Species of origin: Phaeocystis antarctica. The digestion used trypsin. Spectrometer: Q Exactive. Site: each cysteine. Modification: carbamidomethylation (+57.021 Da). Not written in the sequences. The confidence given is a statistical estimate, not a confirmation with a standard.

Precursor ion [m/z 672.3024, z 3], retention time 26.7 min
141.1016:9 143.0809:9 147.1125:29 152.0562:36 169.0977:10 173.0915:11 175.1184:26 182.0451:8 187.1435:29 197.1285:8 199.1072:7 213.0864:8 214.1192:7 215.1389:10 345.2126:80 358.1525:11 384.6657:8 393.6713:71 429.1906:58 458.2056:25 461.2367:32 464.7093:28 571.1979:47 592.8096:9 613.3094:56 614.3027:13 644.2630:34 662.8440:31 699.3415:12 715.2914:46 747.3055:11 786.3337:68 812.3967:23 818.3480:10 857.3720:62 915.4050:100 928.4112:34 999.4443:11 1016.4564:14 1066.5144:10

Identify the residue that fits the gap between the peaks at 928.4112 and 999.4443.
Here the gap is 71.0331, a match for alanine (A) with its residue mass of 71.0371.

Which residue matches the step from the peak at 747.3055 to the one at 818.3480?
Gap of 71.0425 observed, consistent with residue mass 71.0371 for alanine (A).

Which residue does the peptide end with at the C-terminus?
Lysine (K).

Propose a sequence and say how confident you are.
DRDAADAAAAATPAGDDDPTK
Estimated confidence: confident, 99%

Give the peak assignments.
ion	m/z
y9+	915.4050
y3+	345.2126
b8++	393.6713
b8+	786.3337
b9+	857.3720
b9++	429.1906
internal PAGDDD	571.1979
b7+	715.2914
b10+	928.4112
b6+	644.2630
y1+	147.1125
b10++	464.7093
y10+	1016.4564
y7+	747.3055
b7++	358.1525
internal AT	173.0915
b11+	999.4443
y8+	818.3480
internal PA	169.0977
internal PA-CO	141.1016
internal AA	143.0809
internal DP	213.0864
b8-H2O++	384.6657
internal AAA	214.1192
internal TP	199.1072

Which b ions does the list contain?
b6, b7, b8, b9, b10 and b11.